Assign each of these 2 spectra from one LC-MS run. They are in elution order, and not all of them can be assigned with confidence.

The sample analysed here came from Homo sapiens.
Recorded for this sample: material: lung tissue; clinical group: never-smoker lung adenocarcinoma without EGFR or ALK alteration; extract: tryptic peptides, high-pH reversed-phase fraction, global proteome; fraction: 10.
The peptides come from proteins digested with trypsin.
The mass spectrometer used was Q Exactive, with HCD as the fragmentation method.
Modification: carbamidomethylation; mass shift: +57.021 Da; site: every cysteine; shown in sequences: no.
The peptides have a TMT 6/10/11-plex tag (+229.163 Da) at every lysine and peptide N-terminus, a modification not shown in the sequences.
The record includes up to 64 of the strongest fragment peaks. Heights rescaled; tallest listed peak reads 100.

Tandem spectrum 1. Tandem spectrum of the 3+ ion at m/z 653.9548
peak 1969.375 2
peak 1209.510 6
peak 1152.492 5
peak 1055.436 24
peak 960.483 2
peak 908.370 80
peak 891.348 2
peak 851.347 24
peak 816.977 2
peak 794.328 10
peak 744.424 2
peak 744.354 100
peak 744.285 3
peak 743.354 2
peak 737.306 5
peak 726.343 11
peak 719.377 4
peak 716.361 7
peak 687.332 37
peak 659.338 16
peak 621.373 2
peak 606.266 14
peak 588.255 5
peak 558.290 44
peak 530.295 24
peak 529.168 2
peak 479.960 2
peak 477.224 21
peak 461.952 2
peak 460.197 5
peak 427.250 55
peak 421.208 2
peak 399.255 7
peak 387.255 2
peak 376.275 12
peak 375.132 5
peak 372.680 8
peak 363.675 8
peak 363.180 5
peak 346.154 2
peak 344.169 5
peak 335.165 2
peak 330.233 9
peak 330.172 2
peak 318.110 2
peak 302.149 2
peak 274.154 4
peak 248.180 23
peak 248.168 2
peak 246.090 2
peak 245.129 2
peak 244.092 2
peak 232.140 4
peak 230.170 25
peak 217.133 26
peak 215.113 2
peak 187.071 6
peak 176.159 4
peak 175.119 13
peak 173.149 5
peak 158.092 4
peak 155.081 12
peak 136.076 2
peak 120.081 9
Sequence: MGGM[+15.9949]EGPFGGGMENMGR (prob. 0.60); M[+15.9949]GGMEGPFGGGMENMGR (prob. 0.30)
These differ only in where the modification sits.
Annotation, assuming the first:
m/z 120.08: immonium F
m/z 158.09: y1-NH3
m/z 175.12: y1
m/z 215.11: y2-NH3
m/z 230.17: tag ion
m/z 232.14: y2
m/z 246.09: GGM internal
m/z 302.15: GPF internal
m/z 318.11: GME internal
m/z 346.15: y3-NH3
m/z 363.18: y3
m/z 375.13: MEN internal
m/z 460.20: y4-NH3
m/z 477.22: y4
m/z 558.29: b4-CH4SO
m/z 588.26: y5-H2O
m/z 606.27: y5
m/z 687.33: b5-CH4SO
m/z 737.31: y6
m/z 744.35: b6-CH4SO
m/z 794.33: y7
m/z 851.35: y8
m/z 891.35: y9-NH3
m/z 908.37: y9
m/z 1055.44: y10
m/z 1152.49: y11
m/z 1209.51: y12

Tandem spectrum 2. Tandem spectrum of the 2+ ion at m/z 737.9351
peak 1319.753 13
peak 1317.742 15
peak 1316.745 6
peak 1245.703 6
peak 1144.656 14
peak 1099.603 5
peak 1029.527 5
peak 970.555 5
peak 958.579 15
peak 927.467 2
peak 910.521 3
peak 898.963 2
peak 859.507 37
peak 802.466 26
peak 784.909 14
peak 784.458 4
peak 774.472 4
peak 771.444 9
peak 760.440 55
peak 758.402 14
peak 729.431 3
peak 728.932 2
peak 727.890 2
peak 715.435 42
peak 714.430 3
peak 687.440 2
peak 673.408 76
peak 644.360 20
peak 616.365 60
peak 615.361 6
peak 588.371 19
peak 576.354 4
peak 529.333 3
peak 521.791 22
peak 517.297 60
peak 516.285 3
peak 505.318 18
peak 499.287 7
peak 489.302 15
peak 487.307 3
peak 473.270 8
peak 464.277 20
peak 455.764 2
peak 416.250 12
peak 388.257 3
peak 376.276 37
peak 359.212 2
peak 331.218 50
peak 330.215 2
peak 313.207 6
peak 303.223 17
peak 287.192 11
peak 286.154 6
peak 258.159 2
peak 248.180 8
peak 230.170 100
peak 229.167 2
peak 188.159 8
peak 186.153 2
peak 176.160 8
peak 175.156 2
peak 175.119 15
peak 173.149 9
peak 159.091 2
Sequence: TWVVSPAEK (prob. 0.99)
Annotation:
m/z 159.09: immonium W
m/z 230.17: tag ion
m/z 258.16: WV-CO internal
m/z 286.15: WV internal
m/z 303.22: a1
m/z 331.22: b1
m/z 376.28: y1
m/z 487.31: y2-H2O
m/z 489.30: a2
m/z 499.29: b2-H2O
m/z 505.32: y2
m/z 517.30: b2
m/z 576.35: y3
m/z 588.37: a3
m/z 616.37: b3
m/z 673.41: y4
m/z 687.44: a4
m/z 715.44: b4
m/z 728.93: p-H2O++
m/z 729.43: p-NH3++
m/z 760.44: y5
m/z 774.47: a5
m/z 784.46: b5-H2O
m/z 802.47: b5
m/z 859.51: y6
m/z 958.58: y7
m/z 970.56: b7
m/z 1099.60: b8
m/z 1144.66: y8
Likely co-fragmented peptide: WIDNPTVDDRGVGQAAIR/3 at m/z 738.06, with y1 175.12, b2 529.33, y6 615.36, b3 644.36, y7 714.43, b4 758.40, y8 771.44